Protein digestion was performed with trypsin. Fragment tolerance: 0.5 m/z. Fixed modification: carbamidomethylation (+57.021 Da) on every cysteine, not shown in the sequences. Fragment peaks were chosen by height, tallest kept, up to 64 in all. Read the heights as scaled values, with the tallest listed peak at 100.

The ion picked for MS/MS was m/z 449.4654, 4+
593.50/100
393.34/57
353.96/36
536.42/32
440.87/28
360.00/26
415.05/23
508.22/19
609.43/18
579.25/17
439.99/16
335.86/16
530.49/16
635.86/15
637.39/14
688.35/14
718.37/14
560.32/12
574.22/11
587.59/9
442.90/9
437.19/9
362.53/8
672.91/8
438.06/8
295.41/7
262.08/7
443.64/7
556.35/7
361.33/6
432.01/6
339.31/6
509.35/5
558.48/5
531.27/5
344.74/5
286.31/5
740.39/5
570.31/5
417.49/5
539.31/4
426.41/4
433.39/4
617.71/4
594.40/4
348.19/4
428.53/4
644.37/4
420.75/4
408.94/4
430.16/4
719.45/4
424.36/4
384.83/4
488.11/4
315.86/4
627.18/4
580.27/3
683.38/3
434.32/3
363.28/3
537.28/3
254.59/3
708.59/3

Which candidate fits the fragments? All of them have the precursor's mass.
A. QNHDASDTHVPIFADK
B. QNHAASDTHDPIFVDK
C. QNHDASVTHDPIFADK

Chosen: B (QNHAASDTHDPIFVDK). Matches (b and y ions) = 8 for A, 19 for B and 7 for C.

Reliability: 0.99
Peaks accounted for:
593.50: y10++
536.42: y9++
360.00: b10+++ or y6++
508.22: y4
609.43: b6
637.39: y11++
718.37: y6
587.59: b11++
362.53: b7++
672.91: y12++
262.08: y2
509.35: y4 isotope
719.45: y6 isotope